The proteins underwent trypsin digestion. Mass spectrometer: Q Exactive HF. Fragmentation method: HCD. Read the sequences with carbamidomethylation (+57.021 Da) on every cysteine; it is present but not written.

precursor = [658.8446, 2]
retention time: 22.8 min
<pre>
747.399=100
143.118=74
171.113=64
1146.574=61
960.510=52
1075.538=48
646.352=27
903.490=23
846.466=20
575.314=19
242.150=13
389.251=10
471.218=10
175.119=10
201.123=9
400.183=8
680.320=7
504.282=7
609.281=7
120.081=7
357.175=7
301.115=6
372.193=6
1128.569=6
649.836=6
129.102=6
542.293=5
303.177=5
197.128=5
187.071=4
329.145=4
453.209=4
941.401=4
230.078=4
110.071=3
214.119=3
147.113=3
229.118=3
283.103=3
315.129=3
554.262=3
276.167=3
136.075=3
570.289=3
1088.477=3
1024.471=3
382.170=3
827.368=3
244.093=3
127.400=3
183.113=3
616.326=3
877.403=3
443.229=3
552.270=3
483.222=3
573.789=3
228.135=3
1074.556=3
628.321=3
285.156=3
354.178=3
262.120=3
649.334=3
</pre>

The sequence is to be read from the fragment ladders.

The precursor at m/z 658.8446, charge 2+, has a neutral mass of 1315.675 Da.

Beginning at water plus a proton (19.018), read the y ions from the C-terminus:
y1 175.119: +156.101 = R
y2 276.167: +101.048 = T
y3 389.251: +113.084 = L/I
y4 504.282: +115.031 = D
y5 575.314: +71.032 = A
y6 646.352: +71.038 = A
y7 747.399: +101.047 = T
y8 846.466: +99.067 = V
y9 903.490: +57.024 = G
y10 960.510: +57.020 = G
y11 1075.538: +115.028 = D
y12 1146.574: +71.036 = A
The last y ion falls 170.11 short of MH+, which corresponds to a gap that fits A + V, or G + L/I (order open)

The b-ion series, read from the N-terminus, with a start of 1.007 (one proton):
b2 171.113: +170.106 = a gap that fits A + V, or G + L/I (order open)
b3 242.150: +71.037 = A
b4 357.175: +115.025 = D
b(n) 471.218: +114.043 = tentatively N, or G + G
b(n) 570.289: +99.071 = V

Combined: (170.106 Da)ADGGVTAADLTR. These steps give only the mass of each gap. Each L may be isoleucine.

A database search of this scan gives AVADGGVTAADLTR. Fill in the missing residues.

- AV: calculated 170.106, observed 170.106
The peptide's calculated mass is 1315.673 Da.

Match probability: 99%
Fragment assignments: 747.399 y7 | 143.118 a2 | 171.113 b2 | 1146.574 y12 | 960.510 y10 | 1075.538 y11 | 646.352 y6 | 903.490 y9 | 846.466 y8 | 575.314 y5 | 242.150 b3 | 389.251 y3 | 471.218 b6 | 175.119 y1 | 201.123 int VT | 504.282 y4 | 357.175 b4 | 301.115 int ADGG | 1128.569 y12-H2O | 649.836 parent-H2O^2+ | 542.293 a7 | 187.071 int AD | 329.145 int DGGV | 453.209 b6-H2O | 230.078 int DGG | 214.119 int GGV | 229.118 int DL | 276.167 y2 | 570.289 b7 | 244.093 int ADG | 183.113 int VT-H2O | 573.789 y12^2+